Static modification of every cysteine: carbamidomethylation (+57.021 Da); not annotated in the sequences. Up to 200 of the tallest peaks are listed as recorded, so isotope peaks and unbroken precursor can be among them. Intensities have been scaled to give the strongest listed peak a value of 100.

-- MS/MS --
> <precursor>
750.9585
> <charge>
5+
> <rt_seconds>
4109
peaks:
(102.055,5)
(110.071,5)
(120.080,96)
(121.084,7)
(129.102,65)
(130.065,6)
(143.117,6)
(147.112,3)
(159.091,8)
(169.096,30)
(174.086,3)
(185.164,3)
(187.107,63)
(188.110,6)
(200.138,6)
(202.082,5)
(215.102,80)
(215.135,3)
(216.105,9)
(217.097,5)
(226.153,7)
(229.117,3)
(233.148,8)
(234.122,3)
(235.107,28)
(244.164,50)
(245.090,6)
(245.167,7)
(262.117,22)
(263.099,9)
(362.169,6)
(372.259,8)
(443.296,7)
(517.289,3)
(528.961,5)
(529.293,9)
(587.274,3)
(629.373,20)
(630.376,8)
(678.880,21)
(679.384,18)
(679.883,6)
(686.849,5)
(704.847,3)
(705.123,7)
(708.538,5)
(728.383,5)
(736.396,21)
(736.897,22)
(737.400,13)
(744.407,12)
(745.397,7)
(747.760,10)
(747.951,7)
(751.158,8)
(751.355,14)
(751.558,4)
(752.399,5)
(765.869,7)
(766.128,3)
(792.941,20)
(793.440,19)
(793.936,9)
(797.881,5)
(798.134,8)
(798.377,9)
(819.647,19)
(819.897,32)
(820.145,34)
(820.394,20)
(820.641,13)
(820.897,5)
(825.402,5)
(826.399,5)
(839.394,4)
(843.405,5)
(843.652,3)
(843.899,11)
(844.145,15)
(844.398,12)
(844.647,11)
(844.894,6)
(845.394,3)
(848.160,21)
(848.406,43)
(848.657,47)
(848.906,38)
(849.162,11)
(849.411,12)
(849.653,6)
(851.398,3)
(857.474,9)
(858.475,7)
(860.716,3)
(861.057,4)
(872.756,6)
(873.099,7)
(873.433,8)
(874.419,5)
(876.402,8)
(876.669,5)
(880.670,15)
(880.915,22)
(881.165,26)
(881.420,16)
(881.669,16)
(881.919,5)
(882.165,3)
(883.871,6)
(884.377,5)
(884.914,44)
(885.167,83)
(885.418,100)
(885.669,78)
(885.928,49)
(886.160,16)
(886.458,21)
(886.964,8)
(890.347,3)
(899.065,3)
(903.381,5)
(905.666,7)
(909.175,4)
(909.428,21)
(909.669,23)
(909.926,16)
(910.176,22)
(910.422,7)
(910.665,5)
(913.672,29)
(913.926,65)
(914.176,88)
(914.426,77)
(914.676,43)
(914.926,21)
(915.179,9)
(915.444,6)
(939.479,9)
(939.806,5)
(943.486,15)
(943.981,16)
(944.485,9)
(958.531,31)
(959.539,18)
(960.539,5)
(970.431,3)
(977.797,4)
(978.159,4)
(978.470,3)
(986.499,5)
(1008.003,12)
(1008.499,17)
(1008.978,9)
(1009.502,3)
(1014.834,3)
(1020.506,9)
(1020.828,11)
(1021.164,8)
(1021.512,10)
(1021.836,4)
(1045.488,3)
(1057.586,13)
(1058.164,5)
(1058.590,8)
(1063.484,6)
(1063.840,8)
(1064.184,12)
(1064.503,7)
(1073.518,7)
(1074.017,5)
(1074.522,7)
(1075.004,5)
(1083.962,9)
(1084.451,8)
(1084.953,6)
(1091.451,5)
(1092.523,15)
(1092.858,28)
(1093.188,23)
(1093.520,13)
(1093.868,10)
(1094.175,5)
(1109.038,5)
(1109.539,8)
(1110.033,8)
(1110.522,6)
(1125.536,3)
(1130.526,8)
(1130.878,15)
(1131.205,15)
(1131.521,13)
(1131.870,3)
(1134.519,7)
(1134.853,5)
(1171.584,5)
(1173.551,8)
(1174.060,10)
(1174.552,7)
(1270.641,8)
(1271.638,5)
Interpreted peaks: 147.112 y1 +K; 244.164 y2 +P; 372.259 y3 +K; 443.296 y4 +A; 629.373 y5 +W; 744.407 y6 +D; 857.474 y7 +L; 958.531 y8 +T; 1057.586 y9 +V; 678.880 y12^2 +GNK; 736.396 y13^2 +D; 792.941 y14^2 +I; 528.961 y14^3; 943.486 y17^2 +DGE; 1008.003 y18^2 +E; 1073.518 y19^2 +M; 1109.038 y20^2 +A; 1173.551 y21^2 +E; 825.402 y22^3 +K; 872.756 y24^3 +AA; 1020.506 y28^3; 1092.523 y30^3 +SE; 1130.526 y31^3 +N; 215.102 b2 +VD; 362.169 b3 +F; 1083.962 b20^2; 129.102 y1-H2O; 226.153 y2-H2O; 1064.503 y19-H2O^2; 187.107 a2; 102.055 immonium E; 120.080 immonium F; 159.091 immonium W; 121.084 immonium F isotope; 188.110 a2 isotope; 216.105 b2 isotope; 245.167 y2 isotope; 529.293 y14^3 isotope; 630.376 y5 isotope; 679.384 y12^2 isotope; 679.883 y12^2 2nd isotope; 736.897 y13^2 isotope; 737.400 y13^2 2nd isotope; 793.440 y14^2 isotope; 793.936 y14^2 2nd isotope; 858.475 y7 isotope; 943.981 y17^2 isotope; 944.485 y17^2 2nd isotope; 959.539 y8 isotope; 960.539 y8 2nd isotope; 1008.499 y18^2 isotope; 1058.590 y9 isotope; 1074.017 y19^2 isotope; 1074.522 y19^2 2nd isotope; 1092.858 y30^3 isotope; 1093.188 y30^3 2nd isotope; 1093.520 y30^3 3rd isotope; 1109.539 y20^2 isotope; 1110.033 y20^2 2nd isotope; 1174.060 y21^2 isotope; 1174.552 y21^2 2nd isotope
Rank 1: VDFNSEEDAKAAKEAMEDGEIDGNKVTLDWAKPK (99%)
Error: -4.5 ppm; Share of listed intensity explained: 34%; Protein's organism: Homo sapiens; Residues whose order the peaks leave open: V1-D2, S5-E6, E7-K10, D18-E20, G23-K25

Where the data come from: organism=Homo sapiens. Acquired with HCD fragmentation.